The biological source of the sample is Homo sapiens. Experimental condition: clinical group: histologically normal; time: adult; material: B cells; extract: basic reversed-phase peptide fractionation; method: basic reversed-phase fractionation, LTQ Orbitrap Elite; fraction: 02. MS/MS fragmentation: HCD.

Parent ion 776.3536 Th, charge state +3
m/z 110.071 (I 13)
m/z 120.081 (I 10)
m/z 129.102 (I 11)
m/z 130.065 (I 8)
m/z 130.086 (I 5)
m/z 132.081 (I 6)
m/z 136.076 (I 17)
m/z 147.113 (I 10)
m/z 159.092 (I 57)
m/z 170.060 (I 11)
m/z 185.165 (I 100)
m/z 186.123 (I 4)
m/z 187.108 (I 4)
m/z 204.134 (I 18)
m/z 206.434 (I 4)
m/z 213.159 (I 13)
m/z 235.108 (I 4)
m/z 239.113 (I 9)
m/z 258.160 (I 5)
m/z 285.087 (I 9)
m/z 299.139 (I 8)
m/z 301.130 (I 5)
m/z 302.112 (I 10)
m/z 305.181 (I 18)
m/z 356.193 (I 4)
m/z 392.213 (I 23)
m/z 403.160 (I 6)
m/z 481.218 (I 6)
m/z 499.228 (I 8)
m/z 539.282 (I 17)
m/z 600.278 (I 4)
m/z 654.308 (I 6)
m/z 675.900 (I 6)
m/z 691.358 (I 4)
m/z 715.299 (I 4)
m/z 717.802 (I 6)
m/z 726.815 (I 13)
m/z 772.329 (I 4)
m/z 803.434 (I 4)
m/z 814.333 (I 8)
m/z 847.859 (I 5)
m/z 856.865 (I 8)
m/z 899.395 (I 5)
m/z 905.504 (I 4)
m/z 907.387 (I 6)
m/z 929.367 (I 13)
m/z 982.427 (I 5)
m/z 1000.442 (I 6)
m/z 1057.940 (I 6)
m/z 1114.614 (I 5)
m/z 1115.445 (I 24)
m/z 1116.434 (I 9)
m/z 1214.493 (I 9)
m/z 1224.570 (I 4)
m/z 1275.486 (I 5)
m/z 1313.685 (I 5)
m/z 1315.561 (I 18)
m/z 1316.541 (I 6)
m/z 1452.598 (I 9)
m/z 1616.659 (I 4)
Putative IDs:
* LVWDTPYHTVWDC(cam)DFSTGK - 0.99
Calculated mass: 2326.0365 Da
Error: +1.1 ppm
Cleavages seen: 14 of 18
Protein: Acetyl-coenzyme A synthetase 2-like, mitochondrial (ACSS1, Q9NUB1)
Position in protein: 81-99
Residues whose order the peaks leave open: L1-V2, W3-D4, P6-Y7, T9-V10
Fragment matches: 110.071 is imm H; 120.081 is imm F; 129.102 is y1-H2O; 130.086 is y1-NH3; 136.076 is imm Y; 147.113 is y1; 159.092 is imm W; 185.165 is a2; 186.123 is y2-H2O; 187.108 is y2-NH3; 204.134 is y2; 213.159 is b2; 235.108 is internal FS; 239.113 is internal HT; 301.130 is internal YH; 302.112 is internal WD; 305.181 is y3; 392.213 is y4; 403.160 is internal WDT; 499.228 is internal TPYH; 539.282 is y5; 654.308 is y6; 717.802 is y12-H2O 2+; 726.815 is y12 2+; 814.333 is y7; 847.859 is y14-H2O 2+; 856.865 is y14 2+; 907.387 is y15 2+; 929.367 is y8; 1057.940 is y17 2+; 1115.445 is y9; 1315.561 is y11